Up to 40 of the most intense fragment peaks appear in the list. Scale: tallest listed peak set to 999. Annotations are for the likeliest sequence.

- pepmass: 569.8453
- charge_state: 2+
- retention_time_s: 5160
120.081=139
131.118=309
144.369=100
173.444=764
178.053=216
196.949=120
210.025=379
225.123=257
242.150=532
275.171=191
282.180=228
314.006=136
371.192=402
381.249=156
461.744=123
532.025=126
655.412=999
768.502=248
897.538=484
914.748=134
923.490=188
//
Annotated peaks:
- y2 +QK, 275.171
- y6, 655.412
- y7 +L, 768.502
- y8 +E, 897.538
- b2 +LQ, 242.150
- b3 +E, 371.192
- b2-17, 225.123
- PLA internal, 282.180
- PLAV internal, 381.249
Best match: LQELPLAVQK
Confidence: 0.90
Modifications: none; Molecular formula: C52H91N13O15; Bonds covered: 4 of 9; Source protein: Coiled-coil domain-containing protein 178 (Ccdc178, Q8CDV0); Neutral mass: 1137.676 Da

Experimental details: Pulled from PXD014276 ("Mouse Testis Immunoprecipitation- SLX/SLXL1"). Sample source (organism): Mus musculus. Experimental condition: material: testis lysate; treatment: SLX/SLXL1 antibody immunoprecipitation. For digestion, trypsin was used. The fragments were produced by HCD.